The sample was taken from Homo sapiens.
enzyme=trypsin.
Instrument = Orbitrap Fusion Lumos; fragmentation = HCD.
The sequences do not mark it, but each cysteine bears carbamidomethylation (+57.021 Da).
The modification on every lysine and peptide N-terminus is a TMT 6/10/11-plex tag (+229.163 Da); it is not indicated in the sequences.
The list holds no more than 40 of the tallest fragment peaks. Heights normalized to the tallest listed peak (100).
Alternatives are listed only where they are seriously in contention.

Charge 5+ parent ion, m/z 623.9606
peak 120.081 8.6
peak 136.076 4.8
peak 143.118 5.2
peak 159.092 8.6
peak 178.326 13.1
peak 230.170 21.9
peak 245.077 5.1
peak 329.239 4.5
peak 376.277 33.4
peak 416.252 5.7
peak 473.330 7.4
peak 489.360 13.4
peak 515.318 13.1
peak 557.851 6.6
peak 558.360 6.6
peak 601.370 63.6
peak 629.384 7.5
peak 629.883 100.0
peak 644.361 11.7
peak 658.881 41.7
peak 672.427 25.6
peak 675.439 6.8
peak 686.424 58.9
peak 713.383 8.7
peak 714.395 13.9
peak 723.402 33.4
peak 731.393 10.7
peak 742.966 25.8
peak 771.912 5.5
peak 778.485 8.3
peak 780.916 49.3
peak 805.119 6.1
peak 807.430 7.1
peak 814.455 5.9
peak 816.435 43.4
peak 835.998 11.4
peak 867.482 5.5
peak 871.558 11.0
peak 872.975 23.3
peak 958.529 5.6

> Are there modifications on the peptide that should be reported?
The answer is no.

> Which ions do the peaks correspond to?
ion	m/z
y1 +K	376.28
y2 +L	489.36
y3 +W	675.44
y5 +PV	871.56
y7^2 +SR	557.85
y9^2 +DS	658.88
y10^2 +E	723.40
y11^2 +D	780.92
y12^2 +A	816.44
y13^2 +L	872.98
b1 +W	416.25
b2 +V	515.32
b3 +E	644.36
b4 +S	731.39
b6^2 +LK	601.37
b7^2 +G	629.88
b8^2 +I	686.42
b9^2 +L	742.97
b10^2 +A	778.49
b11^2 +D	836.00
b18^3	814.46
y10-H2O^2	714.40
y11-H2O^2	771.91
y12-H2O^2	807.43
b4-H2O	713.38
DE internal	245.08
immonium W	159.09
intact tag	230.17

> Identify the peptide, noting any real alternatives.
WVESLKGILADEDSSRPVWLK - 99%

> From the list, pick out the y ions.
y1, y2, y3, y5, y7, y9, y10, y11, y12 and y13.

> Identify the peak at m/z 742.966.
The signal at m/z 742.966 is annotated b9^2: the first 9 residues (WVESLKGIL), charge 2+.